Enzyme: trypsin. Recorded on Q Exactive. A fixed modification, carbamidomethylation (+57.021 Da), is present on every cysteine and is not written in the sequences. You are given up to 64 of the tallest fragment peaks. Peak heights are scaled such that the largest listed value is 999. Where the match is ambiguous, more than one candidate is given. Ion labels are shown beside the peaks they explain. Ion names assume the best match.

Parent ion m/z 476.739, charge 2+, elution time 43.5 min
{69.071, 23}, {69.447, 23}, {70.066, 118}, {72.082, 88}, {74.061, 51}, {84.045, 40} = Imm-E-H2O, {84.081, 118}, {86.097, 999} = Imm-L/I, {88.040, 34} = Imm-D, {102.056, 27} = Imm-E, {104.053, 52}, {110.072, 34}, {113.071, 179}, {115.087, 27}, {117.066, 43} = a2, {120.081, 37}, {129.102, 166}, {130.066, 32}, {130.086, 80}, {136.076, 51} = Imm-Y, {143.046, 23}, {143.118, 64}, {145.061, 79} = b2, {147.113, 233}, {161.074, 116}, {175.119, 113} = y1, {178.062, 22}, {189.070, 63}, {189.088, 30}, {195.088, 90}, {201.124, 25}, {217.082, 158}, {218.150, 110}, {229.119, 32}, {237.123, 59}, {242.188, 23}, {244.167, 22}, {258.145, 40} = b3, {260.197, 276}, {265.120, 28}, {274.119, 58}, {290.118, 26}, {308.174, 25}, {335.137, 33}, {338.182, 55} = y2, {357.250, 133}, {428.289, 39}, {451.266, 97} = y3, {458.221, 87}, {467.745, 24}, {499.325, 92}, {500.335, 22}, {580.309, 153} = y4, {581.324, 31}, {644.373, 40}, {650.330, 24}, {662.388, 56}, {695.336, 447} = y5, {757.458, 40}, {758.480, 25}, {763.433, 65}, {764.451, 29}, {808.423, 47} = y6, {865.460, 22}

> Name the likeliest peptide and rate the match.
SGIDEIYR, probability 99%
Another precursor seems to contribute: GMTYAAPLK/2 at m/z 476.25, with y1 147.113, b2 189.070, y2 260.197, b3 290.118, y3 357.250, y4 428.289, y5 499.325, y6 662.388, y7 763.433